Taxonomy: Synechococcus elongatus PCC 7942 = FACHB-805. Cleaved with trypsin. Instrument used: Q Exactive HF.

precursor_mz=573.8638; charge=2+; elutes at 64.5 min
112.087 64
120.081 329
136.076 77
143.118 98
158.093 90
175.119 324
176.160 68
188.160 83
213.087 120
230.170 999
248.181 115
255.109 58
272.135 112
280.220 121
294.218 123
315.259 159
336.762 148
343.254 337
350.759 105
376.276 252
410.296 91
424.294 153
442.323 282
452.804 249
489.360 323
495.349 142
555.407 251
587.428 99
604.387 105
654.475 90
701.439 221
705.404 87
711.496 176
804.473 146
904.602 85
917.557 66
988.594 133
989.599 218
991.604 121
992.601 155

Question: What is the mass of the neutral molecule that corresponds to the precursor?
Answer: 1145.713 Da, found by subtracting 1.00728 from the m/z and multiplying the difference by 2.

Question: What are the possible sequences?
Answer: [+229.1629]-LVLVGFNR, probability 99%

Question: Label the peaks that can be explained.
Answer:
mz,ion
112.087,imm. R-17
120.081,imm. F
158.093,y1-17
175.119,y1
230.170,cleaved tag
272.135,y2-17
315.259,a1
343.254,b1
442.323,b2
555.407,b3
654.475,b4
705.404,y6
711.496,b5
804.473,y7

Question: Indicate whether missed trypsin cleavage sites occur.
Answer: None were missed.